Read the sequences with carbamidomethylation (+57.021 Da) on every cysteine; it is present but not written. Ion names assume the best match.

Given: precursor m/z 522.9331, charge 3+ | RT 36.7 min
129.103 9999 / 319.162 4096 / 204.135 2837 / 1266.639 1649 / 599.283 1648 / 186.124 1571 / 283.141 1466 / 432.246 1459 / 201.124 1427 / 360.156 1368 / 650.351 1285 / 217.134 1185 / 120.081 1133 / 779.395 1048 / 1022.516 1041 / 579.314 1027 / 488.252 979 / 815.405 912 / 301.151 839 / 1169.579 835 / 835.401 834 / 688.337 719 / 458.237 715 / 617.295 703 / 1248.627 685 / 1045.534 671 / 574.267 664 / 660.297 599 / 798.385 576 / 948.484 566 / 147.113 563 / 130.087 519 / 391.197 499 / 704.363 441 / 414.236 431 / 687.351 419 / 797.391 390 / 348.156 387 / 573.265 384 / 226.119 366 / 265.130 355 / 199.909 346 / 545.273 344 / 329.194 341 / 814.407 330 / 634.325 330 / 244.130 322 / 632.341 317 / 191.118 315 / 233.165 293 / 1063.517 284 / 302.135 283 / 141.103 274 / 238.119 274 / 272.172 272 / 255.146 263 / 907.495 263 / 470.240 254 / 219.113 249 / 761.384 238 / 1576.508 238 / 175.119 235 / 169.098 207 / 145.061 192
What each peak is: 147.113 (y1+ +K), 204.135 (y2+ +G), 319.162 (y3+ +N(+0.98)), 432.246 (y4+ +I), 579.314 (y5+ +F), 650.351 (y6+ +A), 779.395 (y7+ +E), 907.495 (y8+ +K), 1022.516 (y9+ +D), 1169.579 (y10+ +F), 1266.639 (y11+ +P), 301.151 (b3+ +DGK), 545.273 (b5+ +PF), 660.297 (b6+ +D), 1248.627 (b11+), 129.103 (y1-H2O+), 130.087 (y1-NH3+), 186.124 (y2-H2O+), 302.135 (y3-NH3+), 414.236 (y4-H2O+), 761.384 (y7-H2O+), 283.141 (b3-H2O+), 145.061 (a2+), 191.118 (AF-CO internal), 219.113 (AF internal), 244.130 (DK internal), 348.156 (EAF internal), 360.156 (PFD internal), 391.197 (FDK internal), 488.252 (KPFD internal), 617.295 (PFDKE internal), 120.081 (immonium F)
ID: DGKPFDKEAFIN(+0.98)GK, probability 99%
Molecular formula: C71H107N17O23 | Monoisotopic mass: 1565.7726 Da | Mass error: +3.1 ppm | Backbone bonds with an ion: 11 of 13 | From protein: Phosphoglycerate kinase (pgk, A0A0B7GTT2) | Location: 77-90

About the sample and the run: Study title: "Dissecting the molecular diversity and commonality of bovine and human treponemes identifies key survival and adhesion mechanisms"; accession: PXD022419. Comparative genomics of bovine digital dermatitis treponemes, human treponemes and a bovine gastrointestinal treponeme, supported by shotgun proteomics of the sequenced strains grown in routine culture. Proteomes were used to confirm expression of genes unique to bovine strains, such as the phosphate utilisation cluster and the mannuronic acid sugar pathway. Sample details: organism: Treponema phagedenis; material: cell pellet. Proteolysis: trypsin. Instrument used: Q Exactive.